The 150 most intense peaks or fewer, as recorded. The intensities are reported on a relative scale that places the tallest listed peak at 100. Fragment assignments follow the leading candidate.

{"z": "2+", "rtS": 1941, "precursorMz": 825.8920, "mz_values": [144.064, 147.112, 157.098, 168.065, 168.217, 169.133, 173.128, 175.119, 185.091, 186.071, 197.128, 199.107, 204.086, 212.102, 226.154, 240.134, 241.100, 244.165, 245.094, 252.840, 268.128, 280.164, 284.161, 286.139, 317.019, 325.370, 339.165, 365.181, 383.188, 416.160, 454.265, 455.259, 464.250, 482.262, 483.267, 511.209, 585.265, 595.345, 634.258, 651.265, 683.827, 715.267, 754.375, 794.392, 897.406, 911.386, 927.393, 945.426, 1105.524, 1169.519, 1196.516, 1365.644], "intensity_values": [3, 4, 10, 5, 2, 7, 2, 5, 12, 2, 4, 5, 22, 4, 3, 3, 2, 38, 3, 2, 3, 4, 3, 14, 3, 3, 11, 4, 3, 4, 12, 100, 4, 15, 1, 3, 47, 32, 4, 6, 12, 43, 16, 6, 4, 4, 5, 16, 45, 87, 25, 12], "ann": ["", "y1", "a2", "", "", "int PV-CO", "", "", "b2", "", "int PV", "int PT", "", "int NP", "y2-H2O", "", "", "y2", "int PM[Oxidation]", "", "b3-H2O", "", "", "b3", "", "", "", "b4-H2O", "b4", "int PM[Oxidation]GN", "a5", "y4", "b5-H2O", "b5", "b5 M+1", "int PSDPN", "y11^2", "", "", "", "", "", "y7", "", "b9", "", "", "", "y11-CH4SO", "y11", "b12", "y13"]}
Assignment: SPTPVPM[Oxidation]GNPSDPNPK [99%]
Modified residues: oxidation on M7; Matched intensity: 71%; Bonds covered: 8 of 15; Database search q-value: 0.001

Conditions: Origin (species): Arabidopsis thaliana. The sample was digested using trypsin.